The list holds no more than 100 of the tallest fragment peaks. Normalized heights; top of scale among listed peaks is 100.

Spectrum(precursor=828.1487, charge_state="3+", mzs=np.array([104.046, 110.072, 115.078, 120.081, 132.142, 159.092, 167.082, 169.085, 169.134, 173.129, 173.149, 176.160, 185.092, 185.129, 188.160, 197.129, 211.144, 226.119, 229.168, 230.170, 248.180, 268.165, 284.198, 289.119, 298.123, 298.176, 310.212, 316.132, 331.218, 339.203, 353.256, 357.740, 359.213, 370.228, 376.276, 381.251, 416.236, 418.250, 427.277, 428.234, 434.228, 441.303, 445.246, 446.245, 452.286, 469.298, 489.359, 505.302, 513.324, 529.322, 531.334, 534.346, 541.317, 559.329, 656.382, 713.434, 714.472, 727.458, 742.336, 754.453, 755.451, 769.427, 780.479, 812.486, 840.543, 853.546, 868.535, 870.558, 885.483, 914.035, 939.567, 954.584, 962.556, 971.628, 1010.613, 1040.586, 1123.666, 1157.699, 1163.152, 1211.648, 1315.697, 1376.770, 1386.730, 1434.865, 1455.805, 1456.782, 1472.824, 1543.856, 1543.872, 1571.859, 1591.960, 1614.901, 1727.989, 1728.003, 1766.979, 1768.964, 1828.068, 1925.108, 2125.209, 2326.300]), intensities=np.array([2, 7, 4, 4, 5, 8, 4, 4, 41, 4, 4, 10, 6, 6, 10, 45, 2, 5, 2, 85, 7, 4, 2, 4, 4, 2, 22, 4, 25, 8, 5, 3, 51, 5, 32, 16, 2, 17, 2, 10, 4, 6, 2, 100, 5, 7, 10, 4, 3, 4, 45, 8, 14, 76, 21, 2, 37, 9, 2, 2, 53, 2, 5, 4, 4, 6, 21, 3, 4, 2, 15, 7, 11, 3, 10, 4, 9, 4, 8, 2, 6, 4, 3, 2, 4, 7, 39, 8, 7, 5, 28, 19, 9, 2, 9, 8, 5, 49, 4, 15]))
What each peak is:
mz,ion
159.092,imm. W
167.082,internal PS-H2O
169.134,internal PV-CO
185.092,internal PS
185.129,internal IA
197.129,internal PV
211.144,internal LP
226.119,internal PQ
230.170,tag ion
284.198,internal VIA
298.123,internal PSM-H2O
298.176,internal SLP
310.212,internal LPV
316.132,internal PSM
331.218,a_1
339.203,internal PQI
357.740,y_4^2
359.213,b_1
376.276,y_1
381.251,internal PVIA
418.250,a_2
427.277,y_5-NH3^2
428.234,b_2-H2O
446.245,b_2
452.286,internal PVIAA
489.359,y_2
531.334,a_3
541.317,b_3-H2O
559.329,b_3
656.382,b_4
714.472,y_4
727.458,a_5
755.451,b_5
840.543,a_6
853.546,y_5-NH3
868.535,b_6
914.035,y_14^2
939.567,b_7
962.556,y_15^2
971.628,y_6
1010.613,b_8
1157.699,y_7
1455.805,y_10-NH3
1472.824,y_10
1543.856,y_11
1614.901,y_12
1727.989,y_13
1768.964,b_14
Rank 1: (+229.16)-ESLPVIAAPSMWTRPQIK(+229.16)
Estimated probability: 99%
Modifications: a TMT 6/10/11-plex tag on the N-terminus and a TMT 6/10/11-plex tag on K18 | Elemental formula: C108[13C]8H190N26[15N]2O29S | Monoisotopic mass: 2481.4183 Da | Precursor mass error: +2.4 ppm | Cleavages seen: 13 of 17 | Protein match: Golgi resident protein GCP60 (ACBD3, Q9H3P7) | Position in protein: 364-381 | Species: Homo sapiens | Order not shown by the fragments: P9-M11, T13-R14, P15-Q16

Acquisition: The sample under study is from Homo sapiens. Conditions of this sample: material: secretome (cell culture supernatant). The protease used was trypsin. Spectrometer: Q Exactive.